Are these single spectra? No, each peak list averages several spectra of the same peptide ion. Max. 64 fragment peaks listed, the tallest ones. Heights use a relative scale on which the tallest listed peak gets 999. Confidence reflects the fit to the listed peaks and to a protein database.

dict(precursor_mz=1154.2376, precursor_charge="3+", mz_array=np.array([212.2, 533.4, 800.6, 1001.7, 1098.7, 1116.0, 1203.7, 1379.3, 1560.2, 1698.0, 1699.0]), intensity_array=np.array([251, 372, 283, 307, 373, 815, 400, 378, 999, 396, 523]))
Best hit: TQLPYTYYSLPFC[Carbamidomethyl]KPDAIVDSAEN[Deamidated]LGEVLR - uncertain
Identified fragments:
1001.7  y_9
1203.7  y_11
1699.0  y_16
1116.0  y_20++
1379.3  y_24++
1560.2  y_27++
212.2  b_2-H2O

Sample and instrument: Species of origin: Zea mays. Spectra were acquired by HCD fragmentation. Fragment tolerance: 0.5 m/z.